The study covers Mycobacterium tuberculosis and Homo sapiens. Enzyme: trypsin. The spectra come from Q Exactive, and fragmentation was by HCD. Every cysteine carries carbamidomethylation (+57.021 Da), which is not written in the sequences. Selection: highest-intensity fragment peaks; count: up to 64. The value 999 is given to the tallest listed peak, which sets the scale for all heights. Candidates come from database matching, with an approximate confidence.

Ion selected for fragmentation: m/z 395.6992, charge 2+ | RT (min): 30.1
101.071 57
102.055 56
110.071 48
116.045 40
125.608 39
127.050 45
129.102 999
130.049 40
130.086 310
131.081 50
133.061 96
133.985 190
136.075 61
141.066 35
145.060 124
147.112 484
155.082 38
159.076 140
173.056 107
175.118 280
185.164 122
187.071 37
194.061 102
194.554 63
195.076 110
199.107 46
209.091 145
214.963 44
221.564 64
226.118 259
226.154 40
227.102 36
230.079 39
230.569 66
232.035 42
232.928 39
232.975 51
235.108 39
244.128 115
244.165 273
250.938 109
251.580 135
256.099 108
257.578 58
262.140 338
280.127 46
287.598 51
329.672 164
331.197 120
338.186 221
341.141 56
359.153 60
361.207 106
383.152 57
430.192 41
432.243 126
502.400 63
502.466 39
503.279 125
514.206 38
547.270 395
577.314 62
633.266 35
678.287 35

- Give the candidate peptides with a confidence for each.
  - DKDAVDK - 99%

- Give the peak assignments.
  y1-H2O = 129.102, y1-NH3 = 130.086, y1 = 147.112, b2-H2O = 226.118, b2-NH3 = 227.102, b2 = 244.128, y2 = 262.140, y6-NH3 2+ = 329.672, y6 2+ = 338.186, b3-H2O = 341.141, b3 = 359.153, y3 = 361.207, b4 = 430.192, y4 = 432.243, y5 = 547.270

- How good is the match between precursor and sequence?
  By calculation the m/z is 395.7007, which means an error of -3.8 ppm.